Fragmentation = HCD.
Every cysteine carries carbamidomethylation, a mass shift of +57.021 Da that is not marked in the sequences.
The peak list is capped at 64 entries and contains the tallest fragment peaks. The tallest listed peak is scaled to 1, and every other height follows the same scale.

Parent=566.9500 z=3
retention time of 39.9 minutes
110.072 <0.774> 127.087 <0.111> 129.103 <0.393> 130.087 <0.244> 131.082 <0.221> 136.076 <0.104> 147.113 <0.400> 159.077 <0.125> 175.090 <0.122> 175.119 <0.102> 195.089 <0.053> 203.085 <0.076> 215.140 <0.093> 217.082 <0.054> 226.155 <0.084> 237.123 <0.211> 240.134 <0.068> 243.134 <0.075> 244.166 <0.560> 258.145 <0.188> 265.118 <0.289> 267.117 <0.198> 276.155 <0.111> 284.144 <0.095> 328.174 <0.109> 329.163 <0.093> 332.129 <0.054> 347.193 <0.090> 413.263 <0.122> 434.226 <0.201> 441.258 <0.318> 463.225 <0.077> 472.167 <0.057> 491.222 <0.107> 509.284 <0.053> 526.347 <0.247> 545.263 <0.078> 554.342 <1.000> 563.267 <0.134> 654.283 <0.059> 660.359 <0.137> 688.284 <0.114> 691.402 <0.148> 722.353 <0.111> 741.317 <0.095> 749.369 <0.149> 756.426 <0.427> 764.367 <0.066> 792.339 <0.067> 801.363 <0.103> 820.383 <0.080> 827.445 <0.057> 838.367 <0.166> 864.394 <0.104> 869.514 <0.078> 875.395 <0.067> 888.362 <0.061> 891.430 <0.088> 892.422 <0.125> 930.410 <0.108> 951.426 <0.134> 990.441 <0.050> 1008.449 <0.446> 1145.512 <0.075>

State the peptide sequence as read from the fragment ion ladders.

The precursor's neutral mass is 1697.828 Da, given m/z 566.9500 and charge 3+.

Starting from water plus a proton (19.018), the y series reads from the C-terminus:
y1 147.113: +128.095 = K
y2 276.155: +129.042 = E
y3 347.193: +71.038 = A
y4 434.226: +87.033 = S
y5 563.267: +129.041 = E
y7 749.369: +186.102 = a gap that fits S + V (order open)
y8 864.394: +115.025 = D
y9 951.426: +87.032 = S
y10 1008.449: +57.023 = G
y11 1145.512: +137.063 = H
Remaining mass between the last y ion and MH+: 553.32 = a gap that this step does not resolve

b ladder (N-terminus first), start = proton (1.007):
b ion 328.174: +327.167 = a gap that this step does not resolve
b ion 441.258: +113.084 = L/I
b ion 554.342: +113.084 = L/I
b ion 691.402: +137.060 = H

From these steps alone: [gap 327.167]LLHGSD[gap 186.102]ESAEK. L stands for leucine or isoleucine, which have the same mass.

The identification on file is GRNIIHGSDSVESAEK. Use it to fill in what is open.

- GRN: calculated 327.166, observed 327.167
- SV: calculated 186.100, observed 186.102
The peptide's calculated mass is 1697.833 Da.

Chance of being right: 90%
Fragment matches: 147.113 (y1); 276.155 (y2); 347.193 (y3); 434.226 (y4); 563.267 (y5); 749.369 (y7); 864.394 (y8); 951.426 (y9); 1008.449 (y10); 1145.512 (y11); 328.174 (b3); 441.258 (b4); 554.342 (b5); 691.402 (b6); 129.103 (y1-H2O); 130.087 (y1-NH3); 258.145 (y2-H2O); 545.263 (y5-H2O); 990.441 (y10-H2O); 413.263 (a4); 526.347 (a5); 131.082 (internal SA-CO); 159.077 (internal SA); 195.089 (internal HG); 217.082 (internal ES); 110.072 (imm. H)